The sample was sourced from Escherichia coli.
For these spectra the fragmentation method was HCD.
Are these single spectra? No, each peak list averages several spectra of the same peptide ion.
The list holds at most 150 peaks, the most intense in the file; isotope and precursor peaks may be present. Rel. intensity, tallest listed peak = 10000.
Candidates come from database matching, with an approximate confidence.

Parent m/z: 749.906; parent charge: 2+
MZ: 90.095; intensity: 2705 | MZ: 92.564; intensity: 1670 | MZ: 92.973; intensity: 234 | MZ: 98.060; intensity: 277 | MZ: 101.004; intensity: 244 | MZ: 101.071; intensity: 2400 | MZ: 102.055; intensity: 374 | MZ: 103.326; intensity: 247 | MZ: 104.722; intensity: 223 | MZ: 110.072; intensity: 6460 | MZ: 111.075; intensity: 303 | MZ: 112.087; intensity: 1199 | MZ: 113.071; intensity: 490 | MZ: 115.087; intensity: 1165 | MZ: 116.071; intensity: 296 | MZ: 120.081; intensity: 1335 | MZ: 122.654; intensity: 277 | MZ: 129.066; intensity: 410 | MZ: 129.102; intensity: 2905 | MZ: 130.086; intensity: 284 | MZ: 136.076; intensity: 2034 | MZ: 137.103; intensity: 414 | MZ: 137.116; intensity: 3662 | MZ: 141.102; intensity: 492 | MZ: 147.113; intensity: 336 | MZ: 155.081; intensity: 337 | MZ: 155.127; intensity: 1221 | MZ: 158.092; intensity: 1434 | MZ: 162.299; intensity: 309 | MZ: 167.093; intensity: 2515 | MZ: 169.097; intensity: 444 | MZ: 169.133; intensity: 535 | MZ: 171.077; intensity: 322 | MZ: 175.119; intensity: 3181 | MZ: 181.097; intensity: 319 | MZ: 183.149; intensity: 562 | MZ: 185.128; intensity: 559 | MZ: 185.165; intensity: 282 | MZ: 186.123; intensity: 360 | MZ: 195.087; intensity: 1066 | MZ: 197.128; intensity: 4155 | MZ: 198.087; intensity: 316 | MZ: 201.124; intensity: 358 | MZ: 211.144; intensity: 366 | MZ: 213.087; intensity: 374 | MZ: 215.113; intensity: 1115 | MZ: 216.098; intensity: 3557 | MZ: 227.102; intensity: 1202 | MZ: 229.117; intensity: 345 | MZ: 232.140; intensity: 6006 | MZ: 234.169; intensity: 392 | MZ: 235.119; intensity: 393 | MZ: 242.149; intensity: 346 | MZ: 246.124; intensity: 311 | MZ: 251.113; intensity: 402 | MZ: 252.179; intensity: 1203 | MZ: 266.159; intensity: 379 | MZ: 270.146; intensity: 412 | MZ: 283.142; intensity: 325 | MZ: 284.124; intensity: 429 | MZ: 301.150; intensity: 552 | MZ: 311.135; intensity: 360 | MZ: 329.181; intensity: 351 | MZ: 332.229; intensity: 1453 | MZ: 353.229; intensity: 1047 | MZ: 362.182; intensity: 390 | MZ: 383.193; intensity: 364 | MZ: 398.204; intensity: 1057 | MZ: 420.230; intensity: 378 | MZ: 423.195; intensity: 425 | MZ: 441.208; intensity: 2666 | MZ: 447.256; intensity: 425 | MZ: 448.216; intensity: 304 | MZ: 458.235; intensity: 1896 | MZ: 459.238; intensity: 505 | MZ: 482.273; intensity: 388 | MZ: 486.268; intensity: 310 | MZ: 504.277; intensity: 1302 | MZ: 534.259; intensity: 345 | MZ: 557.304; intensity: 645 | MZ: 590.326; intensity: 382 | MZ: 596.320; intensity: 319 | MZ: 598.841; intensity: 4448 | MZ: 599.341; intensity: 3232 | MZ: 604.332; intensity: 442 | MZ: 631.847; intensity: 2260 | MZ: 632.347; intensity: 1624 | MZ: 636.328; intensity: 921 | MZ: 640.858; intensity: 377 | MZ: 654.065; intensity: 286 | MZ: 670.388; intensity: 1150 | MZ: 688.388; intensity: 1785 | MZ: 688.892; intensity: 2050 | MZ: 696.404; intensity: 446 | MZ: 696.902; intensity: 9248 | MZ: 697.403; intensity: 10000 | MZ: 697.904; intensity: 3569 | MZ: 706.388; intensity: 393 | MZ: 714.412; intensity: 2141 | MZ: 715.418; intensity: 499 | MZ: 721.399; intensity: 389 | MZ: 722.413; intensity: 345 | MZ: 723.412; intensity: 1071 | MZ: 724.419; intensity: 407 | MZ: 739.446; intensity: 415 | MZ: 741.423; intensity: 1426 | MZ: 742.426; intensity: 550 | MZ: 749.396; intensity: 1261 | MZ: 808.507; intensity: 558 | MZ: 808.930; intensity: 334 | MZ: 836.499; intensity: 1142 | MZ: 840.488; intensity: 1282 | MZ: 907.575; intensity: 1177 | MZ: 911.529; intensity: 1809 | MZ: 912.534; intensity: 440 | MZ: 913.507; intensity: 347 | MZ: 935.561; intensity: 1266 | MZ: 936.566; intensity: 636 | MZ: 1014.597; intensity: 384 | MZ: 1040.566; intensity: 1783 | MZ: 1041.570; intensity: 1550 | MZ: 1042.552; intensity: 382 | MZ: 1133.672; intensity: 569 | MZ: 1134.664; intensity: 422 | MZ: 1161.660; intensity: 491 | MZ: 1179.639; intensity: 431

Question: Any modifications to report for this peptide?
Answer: Yes, as follows: oxidation on M2 and acetylation on R3.

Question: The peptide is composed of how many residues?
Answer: 13 residues in total.

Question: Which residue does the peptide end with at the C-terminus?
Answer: Arginine, written R.

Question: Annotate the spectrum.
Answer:
175.119  y1
232.140  y2
458.235  y4
557.304  y5
670.388  y6
741.423  y7
840.488  y8
911.529  y9
1040.566  y10
158.092  y1-NH3
215.113  y2-NH3
441.208  y4-NH3
723.412  y7-H2O
447.256  y9-H2O++
197.128  b2-CH4SO
242.149  int. AVA
284.124  int. PEG
383.193  int. VPEG
102.055  imm. E
112.087  imm. R-NH3
459.238  y4 isotope
724.419  y7-H2O isotope
742.426  y7 isotope
912.534  y9 isotope
1041.570  y10 isotope

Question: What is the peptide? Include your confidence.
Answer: IM(ox)R(ac)EAVAIVPEGR
P(correct): 0.99

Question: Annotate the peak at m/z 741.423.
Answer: m/z 741.423 corresponds to y7, i.e. the last 7 residues (AIVPEGR), charge 1+.

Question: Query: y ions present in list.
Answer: y1, y2, y4, y5, y6, y7, y8, y9 and y10.

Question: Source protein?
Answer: High-affinity branched-chain amino acid transport ATP-binding protein LivF (livF, P22731), residues 77 to 89.